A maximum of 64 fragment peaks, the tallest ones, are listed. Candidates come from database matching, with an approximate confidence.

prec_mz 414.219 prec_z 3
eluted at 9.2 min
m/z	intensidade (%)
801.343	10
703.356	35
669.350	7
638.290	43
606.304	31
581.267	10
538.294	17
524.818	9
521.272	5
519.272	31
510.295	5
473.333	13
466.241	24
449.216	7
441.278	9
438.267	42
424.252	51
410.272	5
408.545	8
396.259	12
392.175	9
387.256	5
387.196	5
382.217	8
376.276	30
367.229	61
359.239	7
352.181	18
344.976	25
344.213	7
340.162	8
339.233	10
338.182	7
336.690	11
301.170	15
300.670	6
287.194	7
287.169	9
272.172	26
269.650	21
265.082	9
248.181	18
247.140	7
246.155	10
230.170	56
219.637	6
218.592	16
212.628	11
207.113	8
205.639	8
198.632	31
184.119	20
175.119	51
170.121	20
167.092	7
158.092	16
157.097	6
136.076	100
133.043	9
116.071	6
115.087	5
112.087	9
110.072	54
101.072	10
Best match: [TMT6plex]-GHNPSC[Carbamidomethyl]LAR
Posterior probability: 0.99
Modifications: a TMT 6/10/11-plex tag on the N-terminus and carbamidomethylation on C6
Chemical formula: C48[13C]4H86N17[15N]O15S
Calculated monoisotopic mass: 1239.6345 Da
Intensity explained: 40%
Bond coverage: 8 of 8
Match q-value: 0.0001
Protein match: FCH and mu domain containing endocytic adaptor 1 (Fcho1, D3ZIM5)
Matched peaks: 110.072 [Imm-H]; 112.087 [Imm-R-17]; 133.043 [Imm-C(cam)]; 158.092 [y1-17]; 175.119 [y1]; 212.628 [b2^2+]; 230.170 [cleaved tag]; 246.155 [y2]; 269.650 [b3^2+]; 287.194 [b1]; 352.181 [y6^2+]; 359.239 [y3]; 396.259 [a2]; 408.545 [precursor-17^3+]; 424.252 [b2]; 510.295 [a3]; 519.272 [y4]; 521.272 [b3-17]; 538.294 [b3]; 606.304 [y5]; 703.356 [y6]

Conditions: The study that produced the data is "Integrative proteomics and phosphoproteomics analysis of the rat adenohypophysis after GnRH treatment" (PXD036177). The sample under study is from Rattus norvegicus. Conditions of this sample: material: adenohypophysis; multiplexed conditions: negative control and GnRH (gonadorelin) treated. Digest: trypsin. Setup: Q Exactive HF, HCD.